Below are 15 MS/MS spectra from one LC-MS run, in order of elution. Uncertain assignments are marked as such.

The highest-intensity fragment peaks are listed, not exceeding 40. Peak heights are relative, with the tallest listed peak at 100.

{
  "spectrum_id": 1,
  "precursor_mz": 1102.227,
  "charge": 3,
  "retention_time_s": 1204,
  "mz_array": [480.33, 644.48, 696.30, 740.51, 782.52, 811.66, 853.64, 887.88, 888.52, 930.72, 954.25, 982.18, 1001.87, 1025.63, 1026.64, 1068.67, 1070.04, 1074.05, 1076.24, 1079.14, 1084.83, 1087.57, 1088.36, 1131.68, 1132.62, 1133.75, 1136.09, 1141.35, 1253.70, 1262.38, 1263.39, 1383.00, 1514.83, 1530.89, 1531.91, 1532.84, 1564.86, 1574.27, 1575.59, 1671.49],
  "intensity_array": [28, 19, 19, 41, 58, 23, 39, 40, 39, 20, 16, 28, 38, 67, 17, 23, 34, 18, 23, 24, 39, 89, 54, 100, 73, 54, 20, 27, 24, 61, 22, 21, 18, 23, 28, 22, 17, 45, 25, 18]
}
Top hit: (+229.16)-SYIFIYDGNK(+229.16)N(+0.98)STTTDQN(+0.98)FTSAK(+229.16) (weak, 40%) / (+229.16)-SYIFIYDGN(+0.98)K(+229.16)NSTTTDQN(+0.98)FTSAK(+229.16) (very weak, 25%) / (+229.16)-SYIFIYDGNK(+229.16)NSTTTDQ(+0.98)N(+0.98)FTSAK(+229.16) (very weak, 5%) / (+229.16)-SYIFIYDGNK(+229.16)N(+0.98)STTTDQ(+0.98)NFTSAK(+229.16) (very weak, 5%)
The fragments leave the site open.
Peaks accounted for, assuming the first: 1131.68 (b_7), 1087.57 (y_16²⁺), 1132.62 (b_7 M+1), 1025.63 (y_7), 1262.38 (b_18²⁺), 782.52 (y_5), 740.51 (b_4), 887.88 (b_11²⁺), 853.64 (b_5), 1001.87 (y_14²⁺), 982.18 (b_13²⁺), 480.33 (b_2), 1530.89 (y_12), 1136.09 (y_17-H2O²⁺), 1074.05 (b_15-H2O²⁺), 1026.64 (y_7 M+1)

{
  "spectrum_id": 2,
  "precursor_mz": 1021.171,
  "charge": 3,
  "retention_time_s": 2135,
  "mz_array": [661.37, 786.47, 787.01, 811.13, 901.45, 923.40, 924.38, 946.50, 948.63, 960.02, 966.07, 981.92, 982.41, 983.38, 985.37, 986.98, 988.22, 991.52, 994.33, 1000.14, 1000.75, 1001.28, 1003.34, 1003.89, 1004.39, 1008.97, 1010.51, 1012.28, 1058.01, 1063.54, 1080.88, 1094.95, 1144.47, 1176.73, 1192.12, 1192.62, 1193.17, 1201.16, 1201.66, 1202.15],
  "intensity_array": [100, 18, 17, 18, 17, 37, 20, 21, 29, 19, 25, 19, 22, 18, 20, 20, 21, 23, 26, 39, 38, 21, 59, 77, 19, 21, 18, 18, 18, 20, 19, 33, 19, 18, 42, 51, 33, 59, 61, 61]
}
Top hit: (+229.16)-SPDSHPADGIAFFISNIDSSIPSGSTGR (strong, 90%)
Bond coverage: 7 of 27
Peaks accounted for: 661.37 (y_7), 1201.16 (b_21²⁺), 1000.14 (b_17²⁺), 948.63 (y_10), 985.37 (y_19²⁺), 1063.54 (y_11), 1144.47 (b_20²⁺), 786.47 (b_13²⁺), 1058.01 (b_18²⁺), 1176.73 (y_12)

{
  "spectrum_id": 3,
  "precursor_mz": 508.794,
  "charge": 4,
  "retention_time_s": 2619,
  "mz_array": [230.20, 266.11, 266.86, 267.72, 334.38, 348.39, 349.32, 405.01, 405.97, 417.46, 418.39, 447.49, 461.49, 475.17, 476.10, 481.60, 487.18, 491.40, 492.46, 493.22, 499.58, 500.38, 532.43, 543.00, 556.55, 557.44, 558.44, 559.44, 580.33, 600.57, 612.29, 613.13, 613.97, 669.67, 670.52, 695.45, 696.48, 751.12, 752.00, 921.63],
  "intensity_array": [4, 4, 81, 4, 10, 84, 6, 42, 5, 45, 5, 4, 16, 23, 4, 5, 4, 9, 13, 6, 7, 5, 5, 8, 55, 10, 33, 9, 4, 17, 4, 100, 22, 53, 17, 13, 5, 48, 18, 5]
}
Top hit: (+229.16)-VGTAHIIYN(+0.98)SVDK(+229.16)R (very strong, 98%)
Bond coverage: 8 of 13
Peaks accounted for: 613.13 (y_8²⁺), 348.39 (b_5²⁺), 266.86 (y_2²⁺), 556.55 (y_7²⁺), 669.67 (y_9²⁺), 751.12 (b_12²⁺), 417.46 (y_5²⁺), 405.01 (b_6²⁺), 558.44 (b_4), 475.17 (y_6²⁺), 600.57 (b_9²⁺), 461.49 (b_7²⁺), 695.45 (b_5), 492.46 (y_10³⁺), 559.44 (b_4 M+1), 543.00 (b_8²⁺), 532.43 (y_2), 696.48 (b_5 M+1), 921.63 (b_7), 487.18 (b_3)

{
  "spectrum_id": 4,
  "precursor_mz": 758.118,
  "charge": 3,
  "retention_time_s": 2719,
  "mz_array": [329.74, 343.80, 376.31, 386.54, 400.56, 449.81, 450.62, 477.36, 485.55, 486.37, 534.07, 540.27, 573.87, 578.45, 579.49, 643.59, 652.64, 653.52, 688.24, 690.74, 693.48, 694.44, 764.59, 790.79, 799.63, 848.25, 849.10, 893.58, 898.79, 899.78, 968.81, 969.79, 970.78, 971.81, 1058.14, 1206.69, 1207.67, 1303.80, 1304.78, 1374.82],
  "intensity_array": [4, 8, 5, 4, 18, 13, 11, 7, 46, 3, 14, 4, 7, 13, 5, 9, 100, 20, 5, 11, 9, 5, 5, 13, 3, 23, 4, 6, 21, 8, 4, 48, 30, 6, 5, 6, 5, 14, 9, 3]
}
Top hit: (+229.16)-K(+229.16)VLVAPPSEEAN(+0.98)TTK(+229.16) (very strong, 99%)
Bond coverage: 11 of 14
Peaks accounted for: 652.64 (y_10²⁺), 969.79 (b_5), 485.55 (b_5²⁺), 970.78 (b_5 M+1), 848.25 (b_12²⁺), 898.79 (b_13²⁺ or b_4), 400.56 (b_3²⁺), 534.07 (b_6²⁺), 1303.80 (y_10), 578.45 (y_3), 449.81 (b_4²⁺), 790.79 (b_11²⁺), 690.74 (b_9²⁺), 643.59 (y_10-H2O²⁺), 1304.78 (y_10 M+1), 693.48 (y_4), 343.80 (b_2²⁺), 477.36 (y_2), 1206.69 (y_9), 893.58 (y_6), 1207.67 (y_9 M+1), 764.59 (y_5), 688.24 (y_11²⁺), 579.49 (y_3 M+1), 376.31 (y_1), 799.63 (b_3), 1374.82 (y_11)

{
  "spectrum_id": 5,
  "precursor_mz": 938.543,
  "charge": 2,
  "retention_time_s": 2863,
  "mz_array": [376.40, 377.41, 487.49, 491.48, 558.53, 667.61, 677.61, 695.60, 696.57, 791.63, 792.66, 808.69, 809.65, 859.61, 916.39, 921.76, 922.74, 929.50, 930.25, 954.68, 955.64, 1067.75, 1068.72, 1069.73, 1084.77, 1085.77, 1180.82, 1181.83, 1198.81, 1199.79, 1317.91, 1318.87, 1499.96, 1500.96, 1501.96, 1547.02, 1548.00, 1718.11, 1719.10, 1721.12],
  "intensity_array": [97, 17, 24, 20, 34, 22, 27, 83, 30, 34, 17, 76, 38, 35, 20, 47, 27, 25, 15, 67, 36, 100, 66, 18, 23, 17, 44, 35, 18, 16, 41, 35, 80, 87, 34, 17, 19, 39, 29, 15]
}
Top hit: (+229.16)-VGTAHIIYNSVDK(+229.16) picked at isotope +1 (very strong, 99%)
Bond coverage: 10 of 12
Peaks accounted for: 1067.75 (y_7), 376.40 (y_1), 1500.96 (b_12 M+1), 695.60 (b_5), 1499.96 (b_12), 808.69 (b_6), 954.68 (y_6), 1068.72 (y_7 M+1), 921.76 (b_7), 1180.82 (y_8), 1317.91 (y_9), 809.65 (b_6 M+1), 955.64 (y_6 M+1), 1318.87 (y_9 M+1), 1181.83 (y_8 M+1), 791.63 (y_5), 558.53 (b_4), 696.57 (b_5 M+1), 922.74 (b_7 M+1), 677.61 (y_4 or b_5-H2O), 929.50 (precursor-H2O²⁺), 487.49 (b_3), 1084.77 (b_8), 667.61 (a_5), 491.48 (y_2), 1548.00 (y_12 M+1), 1198.81 (b_9), 1547.02 (y_12), 377.41 (y_1 M+1), 1085.77 (b_8 M+1), 792.66 (y_5 M+1), 1199.79 (b_9 M+1)

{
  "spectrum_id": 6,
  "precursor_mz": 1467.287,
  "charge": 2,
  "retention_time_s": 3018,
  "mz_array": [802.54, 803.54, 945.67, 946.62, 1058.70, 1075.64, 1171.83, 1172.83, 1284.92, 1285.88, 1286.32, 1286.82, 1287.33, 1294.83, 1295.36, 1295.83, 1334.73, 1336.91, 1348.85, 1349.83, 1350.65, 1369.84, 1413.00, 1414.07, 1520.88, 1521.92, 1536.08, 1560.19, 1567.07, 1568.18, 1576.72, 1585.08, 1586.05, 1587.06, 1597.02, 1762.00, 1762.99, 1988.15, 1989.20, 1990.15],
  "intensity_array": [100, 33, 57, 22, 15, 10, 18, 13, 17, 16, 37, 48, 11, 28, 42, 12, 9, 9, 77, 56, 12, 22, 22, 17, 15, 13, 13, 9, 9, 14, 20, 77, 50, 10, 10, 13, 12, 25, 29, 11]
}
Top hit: (+229.16)-DQK(+229.16)DLILQGDATTGTDGNLELTR picked at isotope +1 (strong, 90%)
Bond coverage: 9 of 22
Peaks accounted for: 802.54 (y_7), 1348.85 (y_13), 1585.08 (b_10), 945.67 (b_4), 1349.83 (y_13 M+1), 1586.05 (b_10 M+1), 803.54 (y_7 M+1), 1989.20 (y_19 M+1), 1294.83 (y_22²⁺), 1988.15 (y_19), 946.62 (b_4 M+1), 1413.00 (b_8), 1171.83 (b_6), 1414.07 (b_8 M+1), 1284.92 (b_7), 1285.88 (b_7 M+1), 1058.70 (b_5), 1520.88 (y_15), 1172.83 (b_6 M+1), 1521.92 (y_15 M+1), 1762.00 (y_17), 1762.99 (y_17 M+1), 1075.64 (y_10), 1567.07 (b_10-H2O)

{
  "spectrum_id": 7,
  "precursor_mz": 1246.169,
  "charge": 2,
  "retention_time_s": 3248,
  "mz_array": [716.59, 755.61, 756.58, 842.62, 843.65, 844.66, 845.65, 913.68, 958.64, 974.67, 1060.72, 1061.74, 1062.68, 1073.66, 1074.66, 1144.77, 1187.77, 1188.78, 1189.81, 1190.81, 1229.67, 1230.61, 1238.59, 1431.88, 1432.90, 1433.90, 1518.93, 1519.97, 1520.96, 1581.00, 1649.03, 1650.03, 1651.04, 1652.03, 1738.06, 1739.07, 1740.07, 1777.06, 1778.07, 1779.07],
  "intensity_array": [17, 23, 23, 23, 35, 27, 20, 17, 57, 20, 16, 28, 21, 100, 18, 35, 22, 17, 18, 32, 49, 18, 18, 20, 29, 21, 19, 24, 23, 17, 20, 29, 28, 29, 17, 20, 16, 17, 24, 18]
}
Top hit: (+229.16)-LSTAIQESNQGAFASPIQ(+0.98)LQR picked at isotope +2 (very weak, 25%) / (+229.16)-LSTAIQESNQGAFASPIQLQ(+0.98)R picked at isotope +2 (very weak, 20%) / (+229.16)-LSTAIQESNQGAFASPIQLQR picked at isotope +3 (very weak, 10%)
The extra dalton could be deamidation or an isotope peak.
Peaks accounted for, assuming the first: 843.65 (b_6), 842.62 (y_7), 755.61 (y_6), 913.68 (y_8), 1060.72 (y_9)

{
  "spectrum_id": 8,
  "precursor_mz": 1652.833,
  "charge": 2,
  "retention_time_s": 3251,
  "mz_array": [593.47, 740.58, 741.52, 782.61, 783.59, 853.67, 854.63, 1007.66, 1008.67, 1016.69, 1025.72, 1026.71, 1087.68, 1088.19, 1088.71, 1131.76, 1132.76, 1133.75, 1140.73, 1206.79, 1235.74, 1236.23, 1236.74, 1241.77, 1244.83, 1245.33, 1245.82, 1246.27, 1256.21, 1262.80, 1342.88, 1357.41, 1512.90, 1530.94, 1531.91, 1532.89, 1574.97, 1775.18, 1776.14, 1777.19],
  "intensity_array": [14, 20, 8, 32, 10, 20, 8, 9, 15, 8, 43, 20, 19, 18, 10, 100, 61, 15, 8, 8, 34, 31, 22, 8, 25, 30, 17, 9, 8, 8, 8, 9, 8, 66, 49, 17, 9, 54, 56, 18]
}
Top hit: (+229.16)-SYIFIYDGNK(+229.16)N(+0.98)STTTDQN(+0.98)FTSAK(+229.16) (moderate, 75%) / (+229.16)-SYIFIYDGNK(+229.16)N(+0.98)STTTDQ(+0.98)NFTSAK(+229.16) (very weak, 25%)
The fragments leave the site open.
Peaks accounted for, assuming the first: 1131.76 (b_7), 1530.94 (y_12), 1132.76 (b_7 M+1), 1776.14 (b_11 M+1), 1775.18 (b_11), 1531.91 (y_12 M+1), 1025.72 (y_7), 782.61 (y_5), 740.58 (b_4), 1026.71 (y_7 M+1), 853.67 (b_5), 1087.68 (y_16²⁺), 1008.67 (y_7-NH3), 593.47 (b_3), 783.59 (y_5 M+1), 1007.66 (y_7-H2O), 1140.73 (y_8), 1016.69 (b_6), 741.52 (b_4 M+1), 1342.88 (y_10), 1512.90 (y_12-H2O), 1241.77 (y_9), 854.63 (b_5 M+1)

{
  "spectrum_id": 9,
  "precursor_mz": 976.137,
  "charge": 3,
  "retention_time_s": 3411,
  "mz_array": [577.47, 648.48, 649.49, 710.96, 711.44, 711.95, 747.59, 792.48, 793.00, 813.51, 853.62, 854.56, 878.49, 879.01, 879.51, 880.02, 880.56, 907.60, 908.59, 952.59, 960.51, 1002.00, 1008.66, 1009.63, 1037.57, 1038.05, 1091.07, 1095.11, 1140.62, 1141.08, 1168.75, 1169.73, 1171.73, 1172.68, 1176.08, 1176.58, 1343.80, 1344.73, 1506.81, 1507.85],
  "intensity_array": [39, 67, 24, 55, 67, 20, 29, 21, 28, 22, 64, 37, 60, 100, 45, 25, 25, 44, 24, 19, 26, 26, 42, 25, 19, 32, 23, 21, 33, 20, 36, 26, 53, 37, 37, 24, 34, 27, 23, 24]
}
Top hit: (+229.16)-LTFFN(+0.98)VSEHDYGN(+0.98)YTC(+57.02)VASNK(+229.16) (strong, 95%)
Bond coverage: 11 of 20
Peaks accounted for: 648.48 (y_4), 853.62 (b_5), 878.49 (b_13²⁺), 710.96 (b_10²⁺), 1171.73 (y_8), 907.60 (y_6), 1008.66 (y_7), 577.47 (y_3), 1172.68 (y_8 M+1), 854.56 (b_5 M+1), 1168.75 (b_8 or y_18²⁺), 1343.80 (y_10), 747.59 (y_5), 1344.73 (y_10 M+1), 1009.63 (y_7 M+1), 908.59 (y_6 M+1), 649.49 (y_4 M+1), 1507.85 (y_11 M+1), 1506.81 (y_11), 792.48 (b_11²⁺), 1095.11 (y_17²⁺), 952.59 (b_6), 1037.57 (y_16²⁺)

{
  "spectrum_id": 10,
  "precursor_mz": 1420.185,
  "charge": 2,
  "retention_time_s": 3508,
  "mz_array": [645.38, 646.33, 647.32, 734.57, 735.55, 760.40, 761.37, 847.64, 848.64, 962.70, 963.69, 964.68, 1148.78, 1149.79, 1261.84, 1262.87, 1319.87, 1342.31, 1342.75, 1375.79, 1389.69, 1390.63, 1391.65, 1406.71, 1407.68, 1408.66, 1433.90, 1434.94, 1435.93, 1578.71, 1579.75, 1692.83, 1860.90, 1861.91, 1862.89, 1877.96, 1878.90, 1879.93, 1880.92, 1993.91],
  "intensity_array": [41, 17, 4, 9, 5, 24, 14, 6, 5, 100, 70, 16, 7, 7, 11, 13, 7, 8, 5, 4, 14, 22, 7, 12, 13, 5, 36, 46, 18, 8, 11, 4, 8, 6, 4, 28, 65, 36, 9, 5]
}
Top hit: (+229.16)-FK(+229.16)LDWLGN(+0.98)C(+57.02)SGLNDDSYGYR (moderate, 70%) / (+229.16)-FK(+229.16)LDWLGNC(+57.02)SGLN(+0.98)DDSYGYR (very weak, 10%)
The fragments leave the site open.
Peaks accounted for, assuming the first: 962.70 (b_4), 963.69 (b_4 M+1), 645.38 (y_5), 1433.90 (b_8), 1877.96 (y_16), 760.40 (y_6), 646.33 (y_5 M+1), 1389.69 (y_12-NH3), 761.37 (y_6 M+1), 1407.68 (y_12 M+1), 1406.71 (y_12), 1261.84 (b_6), 734.57 (b_2), 1578.71 (y_14), 1860.90 (y_16-NH3), 1148.78 (b_5), 847.64 (b_3), 1861.91 (y_16-NH3 M+1), 735.55 (b_2 M+1)

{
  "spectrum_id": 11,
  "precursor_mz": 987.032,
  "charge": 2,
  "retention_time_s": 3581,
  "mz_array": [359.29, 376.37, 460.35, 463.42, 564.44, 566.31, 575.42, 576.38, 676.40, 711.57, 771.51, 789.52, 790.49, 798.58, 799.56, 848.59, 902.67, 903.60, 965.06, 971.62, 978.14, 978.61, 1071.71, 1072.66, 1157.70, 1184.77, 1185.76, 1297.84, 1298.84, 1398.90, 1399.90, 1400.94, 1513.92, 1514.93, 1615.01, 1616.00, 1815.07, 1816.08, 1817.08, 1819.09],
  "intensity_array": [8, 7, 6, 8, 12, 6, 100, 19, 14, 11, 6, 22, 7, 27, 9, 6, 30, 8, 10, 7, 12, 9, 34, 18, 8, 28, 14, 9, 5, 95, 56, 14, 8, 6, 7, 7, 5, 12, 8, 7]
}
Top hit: (+229.16)-ETN(+0.98)TILSWSFTSK(+229.16) (very strong, 98%)
Bond coverage: 11 of 12
Peaks accounted for: 575.42 (b_3), 1398.90 (y_10), 1399.90 (y_10 M+1), 1071.71 (y_7), 902.67 (b_6), 1184.77 (y_8), 798.58 (y_5), 789.52 (b_5), 576.38 (b_3 M+1), 1072.66 (y_7 M+1), 676.40 (b_4), 1185.76 (y_8 M+1), 564.44 (y_3), 978.14 (precursor-H2O²⁺), 711.57 (y_4), 1297.84 (y_9), 799.56 (y_5 M+1), 903.60 (b_6 M+1), 1157.70 (b_8-H2O), 359.29 (b_1), 463.42 (y_2), 1513.92 (y_11), 971.62 (b_7-H2O), 1615.01 (y_12), 1616.00 (y_12 M+1), 376.37 (y_1), 790.49 (b_5 M+1), 460.35 (b_2), 771.51 (b_5-H2O), 1514.93 (y_11 M+1), 1298.84 (y_9 M+1)

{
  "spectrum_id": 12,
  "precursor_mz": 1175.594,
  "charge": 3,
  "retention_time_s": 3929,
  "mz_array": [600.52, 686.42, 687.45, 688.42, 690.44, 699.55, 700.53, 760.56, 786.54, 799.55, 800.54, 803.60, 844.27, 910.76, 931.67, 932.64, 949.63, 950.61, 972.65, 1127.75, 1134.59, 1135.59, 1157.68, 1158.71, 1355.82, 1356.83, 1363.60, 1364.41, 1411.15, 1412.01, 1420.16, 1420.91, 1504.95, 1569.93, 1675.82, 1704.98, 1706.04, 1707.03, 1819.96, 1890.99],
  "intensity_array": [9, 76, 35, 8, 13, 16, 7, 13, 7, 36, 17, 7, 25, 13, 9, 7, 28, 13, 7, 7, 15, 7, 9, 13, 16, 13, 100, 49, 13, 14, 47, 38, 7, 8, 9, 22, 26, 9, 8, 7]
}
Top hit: (+229.16)-LSAVVSYPNADSATVSYDVDLDNVLPEWVR picked at isotope +1 (weak, 50%) / (+229.16)-LSAVVSYPN(+0.98)ADSATVSYDVDLDNVLPEWVR (very weak, 30%)
The extra dalton could be deamidation or an isotope peak.
Peaks accounted for, assuming the first: 1363.60 (b_24²⁺), 686.42 (y_5), 1420.16 (b_25²⁺), 799.55 (y_6), 687.45 (y_5 M+1), 949.63 (b_7), 1706.04 (b_15 M+1), 844.27 (b_15-H2O²⁺), 1704.98 (b_15), 800.54 (y_6 M+1), 1355.82 (y_11), 699.55 (b_5), 910.76 (y_15²⁺), 1356.83 (y_11 M+1), 950.61 (b_7 M+1), 931.67 (b_7-H2O), 1675.82 (b_29²⁺), 600.52 (b_4), 1569.93 (y_13), 1819.96 (y_15), 786.54 (b_6), 700.53 (b_5 M+1), 803.60 (b_14²⁺), 1127.75 (y_9), 1504.95 (b_13)

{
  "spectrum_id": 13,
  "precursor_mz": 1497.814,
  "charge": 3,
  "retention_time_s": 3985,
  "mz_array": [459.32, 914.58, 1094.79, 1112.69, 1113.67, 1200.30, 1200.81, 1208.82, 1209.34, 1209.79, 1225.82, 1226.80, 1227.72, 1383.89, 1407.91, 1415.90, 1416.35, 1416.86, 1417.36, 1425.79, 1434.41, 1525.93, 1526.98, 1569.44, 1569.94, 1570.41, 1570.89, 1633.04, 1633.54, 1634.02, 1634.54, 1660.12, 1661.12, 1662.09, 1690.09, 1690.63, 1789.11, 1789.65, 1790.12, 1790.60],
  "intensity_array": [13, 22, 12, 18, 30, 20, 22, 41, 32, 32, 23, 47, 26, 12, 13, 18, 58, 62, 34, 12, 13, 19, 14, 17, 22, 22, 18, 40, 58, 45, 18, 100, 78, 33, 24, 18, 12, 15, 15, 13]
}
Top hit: (+229.16)-NNEGGVIAQLPSDVTSFN(+0.98)QTGLK(+229.16)PGEEYIVNVVALK(+229.16) picked at isotope +2 (very weak, 35%) / (+229.16)-NNEGGVIAQLPSDVTSFNQTGLK(+229.16)PGEEYIVN(+0.98)VVALK(+229.16) picked at isotope +2 (very weak, 10%) / (+229.16)-NN(+0.98)EGGVIAQLPSDVTSFNQTGLK(+229.16)PGEEYIVNVVALK(+229.16) picked at isotope +2 (very weak, 10%)
Peaks accounted for, assuming the first: 1660.12 (y_13), 1661.12 (y_13 M+1), 1208.82 (y_18²⁺), 1633.04 (y_26²⁺), 1225.82 (b_10), 1415.90 (b_23²⁺), 1112.69 (b_9), 1789.11 (y_29²⁺)

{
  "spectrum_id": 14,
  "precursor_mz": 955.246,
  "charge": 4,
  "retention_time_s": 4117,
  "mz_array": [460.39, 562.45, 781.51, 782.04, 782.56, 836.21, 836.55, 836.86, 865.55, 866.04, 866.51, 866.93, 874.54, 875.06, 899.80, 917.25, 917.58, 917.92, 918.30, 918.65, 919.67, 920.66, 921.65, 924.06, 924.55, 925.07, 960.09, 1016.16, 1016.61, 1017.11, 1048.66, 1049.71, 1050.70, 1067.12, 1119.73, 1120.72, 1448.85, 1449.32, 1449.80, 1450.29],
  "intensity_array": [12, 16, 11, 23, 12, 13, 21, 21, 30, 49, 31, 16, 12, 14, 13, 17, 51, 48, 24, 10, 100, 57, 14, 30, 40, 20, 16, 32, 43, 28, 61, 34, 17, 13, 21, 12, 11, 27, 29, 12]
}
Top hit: (+229.16)-VEN(+0.98)HYDFQDIASVVALTQTYATAEPFIDAK(+229.16) picked at isotope +2 (weak, 45%) / (+229.16)-VENHYDFQDIASVVALTQTYATAEPFIDAK(+229.16) picked at isotope +3 (very weak, 35%) / (+229.16)-VENHYDFQ(+0.98)DIASVVALTQTYATAEPFIDAK(+229.16) picked at isotope +2 (very weak, 10%)
The extra dalton could be deamidation or an isotope peak.
Peaks accounted for, assuming the first: 919.67 (y_6), 1048.66 (y_7), 920.66 (y_6 M+1), 1016.61 (b_16²⁺), 924.55 (b_14²⁺), 1049.71 (y_7 M+1), 1449.32 (b_24²⁺), 782.04 (b_11²⁺), 1119.73 (y_8), 562.45 (y_3), 960.09 (b_15²⁺), 875.06 (b_13²⁺), 1067.12 (b_17²⁺), 1120.72 (y_8 M+1), 460.39 (y_6²⁺)

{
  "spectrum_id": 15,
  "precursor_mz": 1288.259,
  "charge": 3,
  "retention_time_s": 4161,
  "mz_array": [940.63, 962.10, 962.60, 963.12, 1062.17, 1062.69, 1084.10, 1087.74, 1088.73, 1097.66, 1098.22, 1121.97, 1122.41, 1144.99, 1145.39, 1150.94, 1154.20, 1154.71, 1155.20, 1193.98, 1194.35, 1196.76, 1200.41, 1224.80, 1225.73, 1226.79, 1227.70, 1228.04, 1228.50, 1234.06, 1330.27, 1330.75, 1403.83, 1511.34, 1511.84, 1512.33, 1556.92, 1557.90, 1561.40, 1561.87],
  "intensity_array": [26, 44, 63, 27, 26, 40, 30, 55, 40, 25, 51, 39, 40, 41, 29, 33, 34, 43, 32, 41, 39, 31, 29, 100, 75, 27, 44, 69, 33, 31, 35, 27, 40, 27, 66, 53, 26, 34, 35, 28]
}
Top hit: (+229.16)-AGNSAYFFHPDNQEDAEAITHLFTDVQNSFTF (moderate, 75%)
Peaks accounted for: 1224.80 (b_9), 1225.73 (b_9 M+1), 1087.74 (b_8), 1088.73 (b_8 M+1), 1154.20 (b_19²⁺), 1145.39 (b_19-H2O²⁺ or b_19-NH3²⁺), 1511.34 (b_25²⁺), 1062.17 (b_17²⁺), 940.63 (b_7), 1556.92 (y_13), 1097.66 (b_18²⁺)

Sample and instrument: Cortex lysed in SDS, S-trap tryptic digestion, N-glycopeptide enrichment by HILIC and multi-lectin (ConA, WGA, RCA120), PNGase F deglycosylation, TMT 10-plex labelling, high-pH fractionation into 15 fractions, Orbitrap Fusion Lumos LC-MS/MS. Sample conditions: organism: Mus musculus; material: cerebral cortex; time: adult; extract: N-glycopeptides (HILIC and multi-lectin enrichment, PNGase F deglycosylated); fraction: 12. The digest was prepared with trypsin. Run on Orbitrap Fusion Lumos, fragmented with CID. Fragment tolerance: 0.5 m/z.